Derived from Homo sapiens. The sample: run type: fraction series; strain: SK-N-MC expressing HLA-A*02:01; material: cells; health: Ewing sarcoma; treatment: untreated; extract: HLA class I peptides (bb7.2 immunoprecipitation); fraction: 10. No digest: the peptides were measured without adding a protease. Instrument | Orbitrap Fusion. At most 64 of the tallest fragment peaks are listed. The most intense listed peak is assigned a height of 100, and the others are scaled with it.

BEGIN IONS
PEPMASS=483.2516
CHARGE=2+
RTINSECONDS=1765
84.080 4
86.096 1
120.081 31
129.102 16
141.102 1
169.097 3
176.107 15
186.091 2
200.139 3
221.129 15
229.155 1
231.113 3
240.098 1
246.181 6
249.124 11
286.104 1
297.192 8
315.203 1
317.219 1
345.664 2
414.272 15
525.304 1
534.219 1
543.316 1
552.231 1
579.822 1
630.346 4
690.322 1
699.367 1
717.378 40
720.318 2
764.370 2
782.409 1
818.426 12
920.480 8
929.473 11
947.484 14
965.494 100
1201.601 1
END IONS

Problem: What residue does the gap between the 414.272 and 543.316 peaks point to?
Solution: The residue mass of glutamate (E) is 129.043, which matches the gap of 129.044.

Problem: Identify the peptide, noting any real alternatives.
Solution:
- FTSSEPAKV	99%

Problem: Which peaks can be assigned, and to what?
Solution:
ion	m/z
K-17 immonium	84.080
F immonium	120.081
internal PA-28	141.102
internal PA	169.097
internal AK	200.139
a(2)	221.129
y(2)-17	229.155
b(2)-18	231.113
y(2)	246.181
b(2)	249.124
internal PAK	297.192
y(3)	317.219
y(4)	414.272
y(5)-18	525.304
b(5)-18	534.219
y(5)	543.316
b(5)	552.231
y(6)	630.346
y(7)-18	699.367
y(7)	717.378
b(7)	720.318
y(8)	818.426
p	965.494

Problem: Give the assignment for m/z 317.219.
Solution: Peak at m/z 317.219, assigned y(3): the last 3 residues (AKV), charge 1+.